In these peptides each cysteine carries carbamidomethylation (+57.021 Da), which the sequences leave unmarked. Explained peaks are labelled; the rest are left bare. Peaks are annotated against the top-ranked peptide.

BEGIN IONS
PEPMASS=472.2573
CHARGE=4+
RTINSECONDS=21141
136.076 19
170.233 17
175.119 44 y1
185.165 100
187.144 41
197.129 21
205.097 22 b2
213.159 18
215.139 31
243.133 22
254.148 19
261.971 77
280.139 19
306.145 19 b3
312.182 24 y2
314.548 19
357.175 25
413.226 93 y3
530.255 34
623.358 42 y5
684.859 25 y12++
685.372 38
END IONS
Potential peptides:
- FGTIVSSTIKNDPITHR 0.90
Molecular formula: C83H136N24O26
Precursor error: -3.0 ppm
Share of listed intensity explained: 35%
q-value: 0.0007
Protein: RRM domain-containing protein (TRIADDRAFT_63876, B3RVS7)
Measured neutral mass: 1885.000 Da
Order not fixed by the main ion series: F1-G2, I4-V5, S6-D12, P13-I14

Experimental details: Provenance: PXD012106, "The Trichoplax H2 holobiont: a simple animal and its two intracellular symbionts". The sample comes from Trichoplax sp. H2. The protease used was trypsin. These are HCD spectra acquired on Q Exactive.